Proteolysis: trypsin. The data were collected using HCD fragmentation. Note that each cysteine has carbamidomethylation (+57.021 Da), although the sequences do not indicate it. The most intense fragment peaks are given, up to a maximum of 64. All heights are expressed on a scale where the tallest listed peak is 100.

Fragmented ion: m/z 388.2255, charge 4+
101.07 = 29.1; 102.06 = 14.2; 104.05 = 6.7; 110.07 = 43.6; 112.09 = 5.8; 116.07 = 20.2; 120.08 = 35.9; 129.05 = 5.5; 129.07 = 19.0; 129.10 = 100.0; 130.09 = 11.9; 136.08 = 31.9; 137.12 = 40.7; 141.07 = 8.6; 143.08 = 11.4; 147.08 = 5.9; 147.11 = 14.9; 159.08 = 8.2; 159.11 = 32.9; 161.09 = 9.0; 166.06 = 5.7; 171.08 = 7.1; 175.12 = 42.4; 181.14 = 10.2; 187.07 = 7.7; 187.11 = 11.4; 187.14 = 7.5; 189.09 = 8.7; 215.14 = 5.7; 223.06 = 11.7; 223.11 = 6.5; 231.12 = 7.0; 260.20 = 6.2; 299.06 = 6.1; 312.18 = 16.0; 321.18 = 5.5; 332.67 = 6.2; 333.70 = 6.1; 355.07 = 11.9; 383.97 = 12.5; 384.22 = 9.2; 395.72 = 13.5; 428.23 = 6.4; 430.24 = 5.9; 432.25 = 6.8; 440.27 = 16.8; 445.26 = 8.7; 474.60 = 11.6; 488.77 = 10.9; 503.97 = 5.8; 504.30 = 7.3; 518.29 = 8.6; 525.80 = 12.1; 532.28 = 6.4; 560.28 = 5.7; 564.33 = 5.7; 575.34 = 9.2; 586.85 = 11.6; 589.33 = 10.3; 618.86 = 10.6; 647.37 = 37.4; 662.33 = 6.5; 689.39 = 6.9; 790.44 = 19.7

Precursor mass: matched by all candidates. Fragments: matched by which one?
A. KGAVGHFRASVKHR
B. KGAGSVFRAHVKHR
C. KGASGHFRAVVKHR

KGAGSVFRAHVKHR (B).

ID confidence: 99%
Labelled peaks: 110.07 = imm(H) | 112.09 = imm(R-NH3) | 120.08 = b3-H2O²⁺ | 175.12 = y1 | 312.18 = y2 | 383.97 = precursor-NH3⁴⁺ | 440.27 = y3 | 474.60 = y13³⁺ | 525.80 = y8²⁺ | 575.34 = y9²⁺ | 618.86 = y10²⁺ | 647.37 = y11²⁺